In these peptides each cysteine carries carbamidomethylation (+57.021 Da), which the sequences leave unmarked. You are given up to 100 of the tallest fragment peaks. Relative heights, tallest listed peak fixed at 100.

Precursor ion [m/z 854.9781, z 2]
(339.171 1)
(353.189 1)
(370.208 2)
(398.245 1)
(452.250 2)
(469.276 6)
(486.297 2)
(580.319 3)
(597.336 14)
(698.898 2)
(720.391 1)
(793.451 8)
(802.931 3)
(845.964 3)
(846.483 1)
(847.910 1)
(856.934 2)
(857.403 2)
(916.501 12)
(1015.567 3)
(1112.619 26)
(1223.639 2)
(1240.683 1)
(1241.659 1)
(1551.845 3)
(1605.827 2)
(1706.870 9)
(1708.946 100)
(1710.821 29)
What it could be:
- VGLQAQPVPEETVK[hydroxyisobutyryl]K | 35%
Precursor neutral mass: 1707.942 Da
Peaks accounted for: 370.208: internal GLQA | 398.245: b4+ | 452.250: b5-NH3+ | 469.276: b5+ | 597.336: b6+ | 720.391: y12++ | 793.451: b8+ | 845.964: precursor-H2O++ | 916.501: y7+ | 1015.567: y8+ | 1112.619: y9+ | 1223.639: y10-NH3+ | 1240.683: y10+ | 1708.946: precursor+

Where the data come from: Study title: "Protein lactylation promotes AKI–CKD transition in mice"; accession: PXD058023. Source species: Mus musculus. The sample: material: kidney. The sample was digested using trypsin. Data were collected on timsTOF Pro. Charge deconvolution was applied to those fragments whose charge was readable.